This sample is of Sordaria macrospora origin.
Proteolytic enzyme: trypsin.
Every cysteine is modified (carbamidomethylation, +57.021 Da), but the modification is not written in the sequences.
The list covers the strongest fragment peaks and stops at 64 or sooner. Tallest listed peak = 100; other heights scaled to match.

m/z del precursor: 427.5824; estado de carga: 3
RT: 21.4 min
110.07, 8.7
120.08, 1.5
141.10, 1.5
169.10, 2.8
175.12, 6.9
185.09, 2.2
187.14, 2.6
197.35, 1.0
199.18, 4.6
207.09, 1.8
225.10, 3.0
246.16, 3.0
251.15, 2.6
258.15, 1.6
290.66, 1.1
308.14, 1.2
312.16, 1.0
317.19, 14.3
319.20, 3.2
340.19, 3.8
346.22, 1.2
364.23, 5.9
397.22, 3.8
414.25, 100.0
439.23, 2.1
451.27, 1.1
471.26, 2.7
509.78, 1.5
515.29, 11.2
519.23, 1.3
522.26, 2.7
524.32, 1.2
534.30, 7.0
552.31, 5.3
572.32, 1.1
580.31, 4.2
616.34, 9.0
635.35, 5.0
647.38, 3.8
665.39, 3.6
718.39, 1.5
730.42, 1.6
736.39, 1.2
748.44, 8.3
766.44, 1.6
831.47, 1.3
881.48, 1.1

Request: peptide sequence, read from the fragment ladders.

The precursor has m/z 427.5824 and charge 3+, which gives a neutral mass of 1279.725 Da.

y ions: C-terminus first, starting mass water plus a proton (19.018):
y1 175.12: +156.10 = R
y2 246.16: +71.04 = A
y3 317.19: +71.03 = A
y4 414.25: +97.06 = P
y5 515.29: +101.04 = T
y6 616.34: +101.05 = T
Intact peptide (MH+) less the final y ion: 664.39 = unidentified residues

b fragments, read from the N-terminus, starting with one proton (1.007):
b(n) 364.23: +363.22 = unidentified residues
b(n) 451.27: +87.04 = S
b(n) 552.31: +101.04 = T
b(n) 665.39: +113.08 = L/I
b(n) 766.44: +101.05 = T

Together the steps give <gap 363.22>STLTTPAAR, with each open stretch written as its mass. Any L could be I.

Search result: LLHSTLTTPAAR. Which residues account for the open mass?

363.22 = LLH (calculated 363.227)
Its calculated mass is 1279.725 Da, and the precursor gives 1279.725.

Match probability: 0.99
Annotated peaks: int. PA-CO 141.10; int. PA 169.10; y1 175.12; a2 199.18; int. HS-H2O 207.09; int. HS 225.10; y2 246.16; int. LH 251.15; y5++ 258.15; y3 317.19; b3-H2O 346.22; b3 364.23; y4-NH3 397.22; y4 414.25; int. LHST 439.23; b4 451.27; y5 515.29; a5 524.32; b5-H2O 534.30; b5 552.31; y6 616.34; b6-H2O 647.38; b6 665.39; b7-H2O 748.44; b7 766.44